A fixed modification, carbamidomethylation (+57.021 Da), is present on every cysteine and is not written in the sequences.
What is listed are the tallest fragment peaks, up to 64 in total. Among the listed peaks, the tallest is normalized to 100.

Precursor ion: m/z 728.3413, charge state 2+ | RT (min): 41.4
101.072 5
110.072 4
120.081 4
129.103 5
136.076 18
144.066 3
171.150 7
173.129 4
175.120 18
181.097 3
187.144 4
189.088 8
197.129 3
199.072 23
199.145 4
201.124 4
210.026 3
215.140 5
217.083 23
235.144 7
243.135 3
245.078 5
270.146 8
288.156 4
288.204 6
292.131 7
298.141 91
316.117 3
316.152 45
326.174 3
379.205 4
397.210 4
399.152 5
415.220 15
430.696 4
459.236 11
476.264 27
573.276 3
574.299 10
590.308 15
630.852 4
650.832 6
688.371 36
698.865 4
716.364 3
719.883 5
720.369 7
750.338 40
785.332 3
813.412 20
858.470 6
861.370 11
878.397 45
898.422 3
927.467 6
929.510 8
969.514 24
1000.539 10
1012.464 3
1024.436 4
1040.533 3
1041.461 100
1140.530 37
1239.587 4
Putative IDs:
* DTVVYQCNPGFR (0.99)
Elemental formula: C63H94N18O20S; Precursor error: +4.7 ppm; Intensity explained: 70%; Bond coverage: 8 of 11; Neutral mass: 1454.668 Da; Order not shown by the fragments: D1-T2, P9-F11
What each peak is: {"101.072": "immonium Q", "120.081": "immonium F", "136.076": "immonium Y", "171.150": "internal VV-CO", "173.129": "internal TV-CO", "175.120": "y1", "189.088": "a2", "199.072": "b2-H2O", "199.145": "internal VV", "201.124": "internal TV", "217.083": "b2", "288.156": "a3", "292.131": "internal YQ", "298.141": "b3-H2O", "316.152": "b3", "397.210": "b4-H2O", "415.220": "b4", "459.236": "y4-NH3", "476.264": "y4", "573.276": "y5-NH3", "590.308": "y5", "750.338": "y6", "861.370": "y7-NH3", "878.397": "y7", "1024.436": "y8-NH3", "1041.461": "y8", "1140.530": "y9"}

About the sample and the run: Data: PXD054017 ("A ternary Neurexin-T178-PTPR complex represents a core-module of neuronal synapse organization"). Species listed for the study: Mus musculus and Rattus norvegicus. Protein cleavage by trypsin. Fragmentation = HCD.